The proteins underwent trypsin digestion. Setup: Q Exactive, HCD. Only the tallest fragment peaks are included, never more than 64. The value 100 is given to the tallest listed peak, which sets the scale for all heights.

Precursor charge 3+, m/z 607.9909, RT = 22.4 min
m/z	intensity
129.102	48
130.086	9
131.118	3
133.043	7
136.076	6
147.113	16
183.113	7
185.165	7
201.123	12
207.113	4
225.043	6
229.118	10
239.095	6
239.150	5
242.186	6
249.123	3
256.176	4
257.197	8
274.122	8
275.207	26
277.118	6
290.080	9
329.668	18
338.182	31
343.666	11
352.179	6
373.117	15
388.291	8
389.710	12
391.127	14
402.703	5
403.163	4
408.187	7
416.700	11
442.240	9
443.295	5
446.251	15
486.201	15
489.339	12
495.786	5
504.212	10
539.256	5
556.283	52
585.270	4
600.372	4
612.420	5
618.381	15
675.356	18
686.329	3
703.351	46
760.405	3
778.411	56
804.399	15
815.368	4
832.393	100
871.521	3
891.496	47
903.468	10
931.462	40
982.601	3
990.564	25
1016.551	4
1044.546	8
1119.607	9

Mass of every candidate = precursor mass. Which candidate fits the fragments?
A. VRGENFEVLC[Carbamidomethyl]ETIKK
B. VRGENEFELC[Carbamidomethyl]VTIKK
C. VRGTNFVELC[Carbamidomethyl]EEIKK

VRGENFEVLC[Carbamidomethyl]ETIKK, labeled A.

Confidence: 0.99
Assignments: 147.113 -> y1, 275.207 -> y2, 388.291 -> y3, 489.339 -> y4, 618.381 -> y5, 778.411 -> y6, 389.710 -> y6++, 891.496 -> y7, 446.251 -> y7++, 990.564 -> y8, 495.786 -> y8++, 1119.607 -> y9, 256.176 -> b2, 442.240 -> b4, 556.283 -> b5, 703.351 -> b6, 352.179 -> b6++, 832.393 -> b7, 416.700 -> b7++, 931.462 -> b8, 1044.546 -> b9, 129.102 -> y1-H2O, 130.086 -> y1-NH3, 257.197 -> y2-H2O, 600.372 -> y5-H2O, 760.405 -> y6-H2O, 239.150 -> b2-NH3, 539.256 -> b5-NH3, 686.329 -> b6-NH3, 343.666 -> b6-NH3++, 815.368 -> b7-NH3, 408.187 -> b7-NH3++, 675.356 -> a6, 804.399 -> a7, 903.468 -> a8, 1016.551 -> a9, 201.123 -> internal-EV-CO, 229.118 -> internal-EV, 242.186 -> internal-IK, 249.123 -> internal-FE-CO, 274.122 -> internal-LC[Carbamidomethyl], 277.118 -> internal-FE, 290.080 -> internal-C[Carbamidomethyl]E, 373.117 -> internal-C[Carbamidomethyl]ET-H2O, 391.127 -> internal-C[Carbamidomethyl]ET, 403.163 -> internal-LC[Carbamidomethyl]E, 504.212 -> internal-LC[Carbamidomethyl]ET, 133.043 -> immonium C(cam)